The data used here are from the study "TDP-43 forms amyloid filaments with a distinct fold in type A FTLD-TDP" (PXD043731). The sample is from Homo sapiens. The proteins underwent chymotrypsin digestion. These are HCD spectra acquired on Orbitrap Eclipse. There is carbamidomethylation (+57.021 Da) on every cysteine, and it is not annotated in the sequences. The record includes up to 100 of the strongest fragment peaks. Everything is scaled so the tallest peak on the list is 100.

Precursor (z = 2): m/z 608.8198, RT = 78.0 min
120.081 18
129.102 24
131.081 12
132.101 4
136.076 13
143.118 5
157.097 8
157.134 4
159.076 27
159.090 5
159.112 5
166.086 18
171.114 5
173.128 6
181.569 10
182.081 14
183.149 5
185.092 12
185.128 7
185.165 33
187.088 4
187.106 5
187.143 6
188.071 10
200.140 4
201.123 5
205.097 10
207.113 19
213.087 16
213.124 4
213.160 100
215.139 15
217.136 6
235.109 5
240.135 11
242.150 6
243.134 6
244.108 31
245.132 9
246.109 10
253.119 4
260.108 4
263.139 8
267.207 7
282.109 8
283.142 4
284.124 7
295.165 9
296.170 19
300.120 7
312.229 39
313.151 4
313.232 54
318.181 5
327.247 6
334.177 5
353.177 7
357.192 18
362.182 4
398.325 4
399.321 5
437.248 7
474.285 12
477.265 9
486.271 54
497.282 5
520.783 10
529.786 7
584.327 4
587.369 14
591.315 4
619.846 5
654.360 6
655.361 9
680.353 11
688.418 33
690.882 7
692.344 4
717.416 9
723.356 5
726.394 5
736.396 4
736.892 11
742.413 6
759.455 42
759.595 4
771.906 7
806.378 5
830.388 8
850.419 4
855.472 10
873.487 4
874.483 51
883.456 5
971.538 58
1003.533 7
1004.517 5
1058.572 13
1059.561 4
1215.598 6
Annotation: 205.097: y1, 318.181: y2, 474.285: y3, 587.369: y4, 688.418: y5, 759.455: y6, 874.483: y7, 971.538: y8, 486.271: y8(2+), 1058.572: y9, 529.786: y9(2+), 159.076: b2, 246.109: b3, 187.088: y1-H2O, 477.265: y8-H2O(2+), 520.783: y9-H2O(2+), 131.081: a2, 282.109: int. SPD-H2O, 284.124: int. PDA, 300.120: int. SPD, 654.360: int. PDATIR, 159.090: immonium W
Candidates, best first:
1) SASPDATIRIW (prob. 0.99)
Mods: none; Chemical formula: C54H85N15O17; Precursor error: +0.2 ppm; Cleavages seen: 9 of 10; Source protein: Pre-mRNA-processing factor 19 (PRPF19, Q9UMS4); Location: 281-291; Taxon: Homo sapiens; Residues the ladder does not order: S1-A2